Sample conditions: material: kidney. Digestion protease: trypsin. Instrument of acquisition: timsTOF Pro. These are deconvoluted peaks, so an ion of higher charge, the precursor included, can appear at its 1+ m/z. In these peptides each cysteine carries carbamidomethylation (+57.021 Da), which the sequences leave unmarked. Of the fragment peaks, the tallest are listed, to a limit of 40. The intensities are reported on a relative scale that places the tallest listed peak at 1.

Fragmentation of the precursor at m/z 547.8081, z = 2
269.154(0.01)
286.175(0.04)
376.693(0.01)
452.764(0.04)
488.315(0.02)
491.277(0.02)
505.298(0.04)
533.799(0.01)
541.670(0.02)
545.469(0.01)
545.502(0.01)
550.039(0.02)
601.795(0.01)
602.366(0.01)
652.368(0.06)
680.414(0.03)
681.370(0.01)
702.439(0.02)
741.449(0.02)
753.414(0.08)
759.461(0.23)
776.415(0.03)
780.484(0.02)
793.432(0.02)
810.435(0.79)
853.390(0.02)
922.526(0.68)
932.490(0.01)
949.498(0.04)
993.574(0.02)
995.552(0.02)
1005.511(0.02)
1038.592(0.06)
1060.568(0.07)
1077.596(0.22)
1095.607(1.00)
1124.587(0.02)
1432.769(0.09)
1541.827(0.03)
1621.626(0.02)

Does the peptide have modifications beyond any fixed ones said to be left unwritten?
Yes (hydroxyisobutyrylation on K5).

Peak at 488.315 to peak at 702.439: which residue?
The observed gap, 214.124, agrees with the residue mass of lysine (K) with hydroxyisobutyrylation, 214.132.

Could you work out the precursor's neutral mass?
1093.602 Da. Working: subtract the proton mass 1.00728 from the m/z, then multiply by 2.

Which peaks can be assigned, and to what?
{"488.315": "y4", "702.439": "y5", "759.461": "y6", "922.526": "y7", "993.574": "y8", "741.449": "y6-H2O", "452.764": "y7-H2O 2+"}

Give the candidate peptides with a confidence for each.
TAYGK[hydroxyisobutyryl]DLIK, probability 85%; else TAYGKDLIK[hydroxyisobutyryl], probability 5%

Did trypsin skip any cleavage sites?
No missed cleavages.

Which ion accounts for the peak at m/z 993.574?
The peak at m/z 993.574 is the ion y8, which here means the last 8 residues (AYGKDLIK), charge 1+.

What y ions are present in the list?
y4, y5, y6, y7 and y8.

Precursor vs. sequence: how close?
We calculate m/z 547.8082, so the error is -0.3 ppm.